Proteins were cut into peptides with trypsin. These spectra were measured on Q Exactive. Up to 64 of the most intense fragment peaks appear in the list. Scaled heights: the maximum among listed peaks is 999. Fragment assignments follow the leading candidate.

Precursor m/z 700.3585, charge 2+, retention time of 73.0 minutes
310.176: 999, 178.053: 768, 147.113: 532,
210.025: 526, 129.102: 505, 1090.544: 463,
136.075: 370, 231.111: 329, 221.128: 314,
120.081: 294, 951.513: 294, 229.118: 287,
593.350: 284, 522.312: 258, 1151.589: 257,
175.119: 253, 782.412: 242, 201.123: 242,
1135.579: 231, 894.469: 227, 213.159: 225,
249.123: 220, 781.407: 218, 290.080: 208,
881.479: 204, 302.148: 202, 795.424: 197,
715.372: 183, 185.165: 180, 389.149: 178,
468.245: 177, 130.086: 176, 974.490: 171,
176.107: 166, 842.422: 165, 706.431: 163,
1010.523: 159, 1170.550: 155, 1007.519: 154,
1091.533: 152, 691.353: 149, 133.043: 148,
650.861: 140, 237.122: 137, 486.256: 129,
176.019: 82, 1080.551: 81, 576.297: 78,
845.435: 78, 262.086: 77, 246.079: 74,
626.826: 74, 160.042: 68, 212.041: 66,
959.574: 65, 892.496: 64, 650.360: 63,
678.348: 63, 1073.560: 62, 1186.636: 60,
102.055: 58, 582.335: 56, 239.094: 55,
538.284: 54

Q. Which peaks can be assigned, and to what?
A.
y(1) +K	147.113
y(2) +Y	310.176
y(4) +ID	538.284
y(6) +KE	795.424
y(8) +GV	951.513
y(9) +E	1080.551
y(10) +A	1151.589
y(10)^2+	576.297
y(11)^2+ +T	626.826
b(2) +FT	249.123
b(10)	1090.544
y(1)-18	129.102
y(1)-17	130.086
b(2)-18	231.111
b(3)-18	302.148
b(7)-18	715.372
a(2)	221.128
precursor-18^2+	691.353
internal KEID	486.256
E immonium	102.055
F immonium	120.081
Y immonium	136.075

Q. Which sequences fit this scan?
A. FTAEGVKEIDYK (high, 99%)

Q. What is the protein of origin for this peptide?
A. Small ribosomal subunit protein bS18 (rpsR, Q9HUN0), residues 13 to 24.